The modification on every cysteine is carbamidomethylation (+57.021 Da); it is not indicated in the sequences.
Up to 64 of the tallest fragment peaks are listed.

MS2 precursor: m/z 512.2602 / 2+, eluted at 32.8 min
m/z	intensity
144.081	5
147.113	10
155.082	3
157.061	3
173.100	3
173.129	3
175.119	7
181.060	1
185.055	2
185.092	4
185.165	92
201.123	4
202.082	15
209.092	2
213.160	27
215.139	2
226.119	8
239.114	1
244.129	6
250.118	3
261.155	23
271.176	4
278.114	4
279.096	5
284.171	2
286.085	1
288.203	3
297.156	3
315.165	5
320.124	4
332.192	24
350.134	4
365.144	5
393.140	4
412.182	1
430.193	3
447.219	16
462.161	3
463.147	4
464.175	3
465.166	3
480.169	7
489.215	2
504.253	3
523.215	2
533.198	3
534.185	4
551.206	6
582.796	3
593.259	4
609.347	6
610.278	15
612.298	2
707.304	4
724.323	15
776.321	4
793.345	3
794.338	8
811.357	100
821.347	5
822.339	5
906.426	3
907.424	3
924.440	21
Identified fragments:
147.11 y1+ +K
261.16 y2+ +N
332.19 y3+ +A
447.22 y4+ +D
610.28 y5+ +Y
724.32 y6+ +N
811.36 y7+ +S
924.44 y8+ +L
213.16 b2+ +VL
244.13 y2-NH3+
315.17 y3-NH3+
430.19 y4-NH3+
593.26 y5-NH3+
707.30 y6-NH3+
793.35 y7-H2O+
794.34 y7-NH3+
906.43 y8-H2O+
185.17 a2+
173.13 int(LS-CO)
201.12 int(LS)
202.08 int(SN)
250.12 int(NY-CO)
278.11 int(NY)
279.10 int(YD)
350.13 int(YDA)
365.14 int(SNY)
393.14 int(NYD)
464.18 int(NYDA)
480.17 int(SNYD)
Candidate peptides:
* VLSNYDANK (prob. 0.99)
Theoretical neutral mass: 1022.5033 Da; Precursor mass error: +2.5 ppm; Share of listed intensity explained: 78%; Observed mass: 1022.506 Da; Order not fixed by the main ion series: none

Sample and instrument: The sample originates from Homo sapiens. Fragmented by HCD.